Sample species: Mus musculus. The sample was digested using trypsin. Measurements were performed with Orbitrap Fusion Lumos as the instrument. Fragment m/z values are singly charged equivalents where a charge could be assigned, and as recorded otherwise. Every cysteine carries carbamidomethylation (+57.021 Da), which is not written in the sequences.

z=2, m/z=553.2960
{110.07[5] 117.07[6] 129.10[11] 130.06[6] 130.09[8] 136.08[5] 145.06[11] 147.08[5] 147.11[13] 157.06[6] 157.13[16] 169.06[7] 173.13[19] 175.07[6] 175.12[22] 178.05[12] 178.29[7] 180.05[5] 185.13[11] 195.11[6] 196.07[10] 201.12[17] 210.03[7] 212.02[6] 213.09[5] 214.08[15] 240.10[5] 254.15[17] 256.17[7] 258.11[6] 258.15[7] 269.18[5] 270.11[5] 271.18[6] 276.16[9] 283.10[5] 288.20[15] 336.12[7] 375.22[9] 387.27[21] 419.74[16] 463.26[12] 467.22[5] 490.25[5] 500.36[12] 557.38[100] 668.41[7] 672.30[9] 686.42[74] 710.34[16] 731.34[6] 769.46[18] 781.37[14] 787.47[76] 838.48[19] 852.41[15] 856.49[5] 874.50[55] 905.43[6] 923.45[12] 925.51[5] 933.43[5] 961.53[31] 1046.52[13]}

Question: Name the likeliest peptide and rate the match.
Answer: GSSSTEGLVLR [secure]

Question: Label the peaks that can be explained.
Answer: {"117.07": "a2", "145.06": "b2", "147.08": "internal-SS-CO", "157.06": "internal-SS-H2O", "175.07": "internal-SS", "175.12": "y1", "214.08": "b3-H2O", "271.18": "y2-NH3", "288.20": "y2", "387.27": "y3", "500.36": "y4", "557.38": "y5", "668.41": "y6-H2O", "686.42": "y6", "769.46": "y7-H2O", "787.47": "y7", "856.49": "y8-H2O", "874.50": "y8", "961.53": "y9"}

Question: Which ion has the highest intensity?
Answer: m/z 557.38 corresponds to y5, i.e. the last 5 residues (GLVLR), charge 1+.